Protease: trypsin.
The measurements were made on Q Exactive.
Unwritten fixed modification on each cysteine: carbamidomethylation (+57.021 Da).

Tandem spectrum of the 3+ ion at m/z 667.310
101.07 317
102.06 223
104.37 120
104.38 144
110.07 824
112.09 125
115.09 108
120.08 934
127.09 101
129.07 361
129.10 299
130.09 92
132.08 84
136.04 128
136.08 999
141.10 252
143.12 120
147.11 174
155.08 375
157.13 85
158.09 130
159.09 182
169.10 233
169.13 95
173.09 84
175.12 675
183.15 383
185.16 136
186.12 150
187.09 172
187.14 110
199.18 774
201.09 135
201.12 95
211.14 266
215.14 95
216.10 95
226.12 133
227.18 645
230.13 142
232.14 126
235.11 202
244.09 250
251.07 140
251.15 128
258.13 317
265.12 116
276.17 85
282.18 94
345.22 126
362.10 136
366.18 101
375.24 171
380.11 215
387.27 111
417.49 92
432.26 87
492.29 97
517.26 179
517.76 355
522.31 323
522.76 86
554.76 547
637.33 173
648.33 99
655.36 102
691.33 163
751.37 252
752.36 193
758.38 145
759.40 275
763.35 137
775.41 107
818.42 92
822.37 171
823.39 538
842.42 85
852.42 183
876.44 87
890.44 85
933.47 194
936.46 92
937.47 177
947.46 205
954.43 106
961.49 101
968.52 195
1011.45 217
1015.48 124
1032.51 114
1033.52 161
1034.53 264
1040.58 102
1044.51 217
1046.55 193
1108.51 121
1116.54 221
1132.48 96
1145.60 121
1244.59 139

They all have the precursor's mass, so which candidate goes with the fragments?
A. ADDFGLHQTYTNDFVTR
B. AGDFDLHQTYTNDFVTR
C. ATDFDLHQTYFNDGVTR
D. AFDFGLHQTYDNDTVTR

B; AGDFDLHQTYTNDFVTR. Matches among the b and y ions: 11 for A, 13 for B, 5 for C and 3 for D.

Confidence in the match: 0.99
Interpreted peaks: 101.07 -> a2, 110.07 -> immonium H, 112.09 -> immonium R-NH3, 120.08 -> immonium F, 129.07 -> b2, 136.08 -> immonium Y, 158.09 -> y1-NH3, 175.12 -> y1, 216.10 -> a3, 244.09 -> b3, 276.17 -> y2, 366.18 -> DLH internal, 375.24 -> y3, 522.31 -> y4, 637.33 -> y5, 691.33 -> y11++, 751.37 -> y6, 852.42 -> y7, 1015.48 -> y8, 1116.54 -> y9, 1244.59 -> y10
Likely co-fragmented peptide: LLPGMSSM[Oxidation]DVLR (2+), giving 227.18 -> b2, 387.27 -> y3, 823.39 -> y7, 954.43 -> y8, 1108.51 -> y10